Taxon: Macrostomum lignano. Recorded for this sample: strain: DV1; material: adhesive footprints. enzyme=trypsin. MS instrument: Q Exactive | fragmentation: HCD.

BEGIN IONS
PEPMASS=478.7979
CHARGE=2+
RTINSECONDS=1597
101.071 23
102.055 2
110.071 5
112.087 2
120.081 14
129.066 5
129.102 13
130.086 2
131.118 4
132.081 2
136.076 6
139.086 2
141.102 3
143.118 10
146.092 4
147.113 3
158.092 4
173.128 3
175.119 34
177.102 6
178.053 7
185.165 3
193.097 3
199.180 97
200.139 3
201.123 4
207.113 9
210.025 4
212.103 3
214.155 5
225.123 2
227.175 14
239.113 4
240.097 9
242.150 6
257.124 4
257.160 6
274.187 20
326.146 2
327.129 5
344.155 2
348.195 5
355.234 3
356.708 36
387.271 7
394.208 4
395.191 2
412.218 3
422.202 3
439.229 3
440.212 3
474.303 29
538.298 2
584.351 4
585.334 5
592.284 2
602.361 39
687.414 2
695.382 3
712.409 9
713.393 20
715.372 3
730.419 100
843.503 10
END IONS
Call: LIQQSIVR, near certain
Modified residues: none; Molecular formula: C42H77N13O12; Intensity explained: 74%; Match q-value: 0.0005; Measured neutral mass: 955.581 Da; Order not shown by the fragments: none
Ion assignments: 175.12 = y1, 274.19 = y2, 387.27 = y3, 474.30 = y4, 602.36 = y5, 730.42 = y6, 843.50 = y7, 227.18 = b2, 355.23 = b3, 158.09 = y1-NH3, 257.16 = y2-NH3, 584.35 = y5-H2O, 585.33 = y5-NH3, 712.41 = y6-H2O, 713.39 = y6-NH3, 356.71 = y6-H2O(2+), 199.18 = a2, 173.13 = int. SI-CO, 201.12 = int. SI, 214.16 = int. IQ-CO, 242.15 = int. IQ, 257.12 = int. QQ, 326.15 = int. QQS-H2O, 344.16 = int. QQS, 101.07 = Imm-Q, 112.09 = Imm-R-NH3